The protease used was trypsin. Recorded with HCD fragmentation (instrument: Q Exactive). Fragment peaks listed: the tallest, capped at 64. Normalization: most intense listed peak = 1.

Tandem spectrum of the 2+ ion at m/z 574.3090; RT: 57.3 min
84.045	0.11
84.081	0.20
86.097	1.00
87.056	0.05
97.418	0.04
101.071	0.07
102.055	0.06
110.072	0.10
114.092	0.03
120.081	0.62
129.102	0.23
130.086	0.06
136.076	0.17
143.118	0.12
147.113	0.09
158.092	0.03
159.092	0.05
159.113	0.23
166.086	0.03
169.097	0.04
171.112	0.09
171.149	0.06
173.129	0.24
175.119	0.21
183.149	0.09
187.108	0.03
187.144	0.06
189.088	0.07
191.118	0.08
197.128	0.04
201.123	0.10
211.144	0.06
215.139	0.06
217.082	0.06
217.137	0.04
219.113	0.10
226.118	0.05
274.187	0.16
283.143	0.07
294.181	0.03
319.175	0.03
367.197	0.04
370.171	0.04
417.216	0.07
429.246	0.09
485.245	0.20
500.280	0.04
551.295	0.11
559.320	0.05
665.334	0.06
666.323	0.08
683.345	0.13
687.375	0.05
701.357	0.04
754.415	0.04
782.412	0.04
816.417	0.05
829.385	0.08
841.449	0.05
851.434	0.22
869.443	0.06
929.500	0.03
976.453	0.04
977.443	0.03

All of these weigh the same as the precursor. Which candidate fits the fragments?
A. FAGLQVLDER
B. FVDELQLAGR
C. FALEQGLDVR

Candidate C, FALEQGLDVR. Matches (b and y ions) = 3 for A, 1 for B and 7 for C.

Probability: 0.99
Peaks accounted for:
imm(E-H2O) 84.05
imm(L/I) 86.10
imm(Q) 101.07
imm(E) 102.06
imm(F) 120.08
y(1)-NH3 158.09
y(1) 175.12
a(2) 191.12
b(2) 219.11
y(2) 274.19
y(5) 559.32
y(6) 687.38
y(7) 816.42
y(8) 929.50